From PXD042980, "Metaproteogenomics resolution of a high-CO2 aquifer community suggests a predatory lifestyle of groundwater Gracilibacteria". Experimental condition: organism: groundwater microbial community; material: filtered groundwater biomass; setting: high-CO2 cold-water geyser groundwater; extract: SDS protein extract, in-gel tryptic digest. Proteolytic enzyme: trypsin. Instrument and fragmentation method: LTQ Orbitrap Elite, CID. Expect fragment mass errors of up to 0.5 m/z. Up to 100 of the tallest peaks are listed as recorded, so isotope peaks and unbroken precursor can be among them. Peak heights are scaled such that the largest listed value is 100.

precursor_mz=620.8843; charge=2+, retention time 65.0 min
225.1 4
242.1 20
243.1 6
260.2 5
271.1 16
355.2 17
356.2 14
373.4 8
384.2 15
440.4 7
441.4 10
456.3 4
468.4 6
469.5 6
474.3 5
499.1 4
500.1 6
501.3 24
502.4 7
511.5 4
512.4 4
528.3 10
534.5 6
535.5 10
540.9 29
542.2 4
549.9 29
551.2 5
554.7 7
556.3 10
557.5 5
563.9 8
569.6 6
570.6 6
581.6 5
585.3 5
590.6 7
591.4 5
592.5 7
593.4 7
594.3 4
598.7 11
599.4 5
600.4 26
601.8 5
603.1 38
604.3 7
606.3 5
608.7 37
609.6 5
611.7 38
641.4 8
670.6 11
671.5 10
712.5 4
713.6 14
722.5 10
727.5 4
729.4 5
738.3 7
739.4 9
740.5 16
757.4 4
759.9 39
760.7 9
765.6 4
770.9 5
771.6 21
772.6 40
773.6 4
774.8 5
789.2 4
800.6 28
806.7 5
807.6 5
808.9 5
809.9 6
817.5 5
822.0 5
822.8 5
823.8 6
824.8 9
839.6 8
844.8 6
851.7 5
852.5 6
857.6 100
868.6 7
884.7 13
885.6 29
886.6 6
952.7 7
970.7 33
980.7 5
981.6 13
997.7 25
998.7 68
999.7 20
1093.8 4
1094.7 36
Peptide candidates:
- AAQIGSIVQLIK - 99%
Modified residues: none; Calculated monoisotopic mass: 1239.7551 Da; Explained intensity: 40%; Cleavages seen: 10 of 11; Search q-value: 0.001; Stretches of unproven order: none
Labelled peaks: 260.2: y2 | 373.4: y3 | 501.3: y4 | 600.4: y5 | 713.6: y6 | 800.6: y7 | 857.6: y8 | 970.7: y9 | 549.9: y10²⁺ | 271.1: b3 | 384.2: b4 | 441.4: b5 | 528.3: b6 | 641.4: b7 | 740.5: b8 | 868.6: b9 | 981.6: b10 | 1094.7: b11 | 952.7: y9-H2O | 540.9: y10-H2O²⁺ | 722.5: b8-H2O | 712.5: a8 | 611.7: precursor-H2O²⁺ | 502.4: y4+i